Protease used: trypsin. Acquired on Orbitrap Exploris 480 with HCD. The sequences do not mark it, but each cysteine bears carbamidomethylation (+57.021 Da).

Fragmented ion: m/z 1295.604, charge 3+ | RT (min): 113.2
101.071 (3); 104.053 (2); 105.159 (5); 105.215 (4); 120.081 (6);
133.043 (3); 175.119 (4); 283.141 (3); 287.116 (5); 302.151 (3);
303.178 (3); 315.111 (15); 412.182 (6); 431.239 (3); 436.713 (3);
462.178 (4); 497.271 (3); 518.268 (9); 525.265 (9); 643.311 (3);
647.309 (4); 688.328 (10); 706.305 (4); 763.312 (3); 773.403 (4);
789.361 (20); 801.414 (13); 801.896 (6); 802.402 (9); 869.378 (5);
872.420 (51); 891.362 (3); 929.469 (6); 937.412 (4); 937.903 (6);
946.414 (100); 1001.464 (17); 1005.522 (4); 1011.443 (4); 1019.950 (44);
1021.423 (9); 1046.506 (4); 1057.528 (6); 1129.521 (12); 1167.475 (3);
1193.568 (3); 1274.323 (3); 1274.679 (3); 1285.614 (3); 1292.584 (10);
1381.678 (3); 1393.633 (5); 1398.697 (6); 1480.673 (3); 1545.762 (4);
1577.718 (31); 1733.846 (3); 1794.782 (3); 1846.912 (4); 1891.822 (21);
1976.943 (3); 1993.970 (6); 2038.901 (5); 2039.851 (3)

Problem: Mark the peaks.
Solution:
- y1 +R, 175.12
- y2 +Q, 303.18
- y3 +Q, 431.24
- y4 +S, 518.27
- y5 +E, 647.31
- y7 +PQ, 872.42
- y7^2, 436.71
- y8 +E, 1001.46
- y9 +Q, 1129.52
- y10 +Y, 1292.58
- y11 +T, 1393.63
- y12 +S, 1480.67
- y13 +P, 1577.72
- y13^2, 789.36
- y14^2 +C, 869.38
- y15 +G, 1794.78
- y16 +P, 1891.82
- y16^2, 946.41
- y17 +F, 2038.90
- y17^2, 1019.95
- b3 +GPQ, 283.14
- b4 +E, 412.18
- b5 +I, 525.27
- b6 +Y, 688.33
- b7 +I, 801.41
- b8 +Q, 929.47
- b9 +Q, 1057.53
- b12 +GNG, 1285.61
- b13 +I, 1398.70
- b14 +F, 1545.76
- b17 +GMI, 1846.91
- b18 +F, 1993.97
- y16-H2O^2, 937.41
- y16-NH3^2, 937.90
- y17-NH3^2, 1011.44
- b13-NH3, 1381.68
- b18-NH3, 1976.94
- a5, 497.27
- internal-GMI, 302.15
- internal-PGC, 315.11
- internal-FPGC, 462.18
- internal-PSTYQE, 706.31
- immonium Q, 101.07
- immonium M, 104.05
- immonium F, 120.08
- immonium C(cam), 133.04

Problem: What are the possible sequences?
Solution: GPQEIYIQQGNGIFGMIFPGCPSTYQEPQESQQR [very high]

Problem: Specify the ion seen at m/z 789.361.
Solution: m/z 789.361 is labelled y13^2, which refers to the last 13 residues (PSTYQEPQESQQR), charge 2+.

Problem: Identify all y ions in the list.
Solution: y1, y2, y3, y4, y5, y7, y8, y9, y10, y11, y12, y13, y14, y15, y16 and y17.

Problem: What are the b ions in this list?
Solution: b3, b4, b5, b6, b7, b8, b9, b12, b13, b14, b17 and b18.

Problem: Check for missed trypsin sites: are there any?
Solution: None.